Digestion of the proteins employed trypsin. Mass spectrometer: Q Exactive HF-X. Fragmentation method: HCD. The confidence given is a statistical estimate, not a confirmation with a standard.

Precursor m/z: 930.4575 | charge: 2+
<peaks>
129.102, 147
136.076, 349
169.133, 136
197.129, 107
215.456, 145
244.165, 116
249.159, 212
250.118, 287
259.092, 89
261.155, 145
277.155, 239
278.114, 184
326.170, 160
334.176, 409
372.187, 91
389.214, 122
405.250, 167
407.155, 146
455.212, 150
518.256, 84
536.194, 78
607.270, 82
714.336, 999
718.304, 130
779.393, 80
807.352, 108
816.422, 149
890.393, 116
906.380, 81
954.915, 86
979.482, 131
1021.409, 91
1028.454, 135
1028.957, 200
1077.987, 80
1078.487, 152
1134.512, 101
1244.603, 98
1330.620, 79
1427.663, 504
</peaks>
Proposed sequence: YLGVPPVLDAADMC(+57.02)NPK
ID confidence: confident, 99%
Formula: C82H130N20O25S2
Explained intensity: 50%
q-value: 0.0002
Precursor neutral mass: 1858.900 Da
Labelled peaks:
y1-H2O+: 129.102
immonium Y: 136.076
internal VP-CO: 169.133
internal VP: 197.129
y2+: 244.165
a2+: 249.159
b2+: 277.155
b3+: 334.176
y13++: 714.336
y8+: 906.380
y9+: 1021.409
y12+: 1330.620
y13+: 1427.663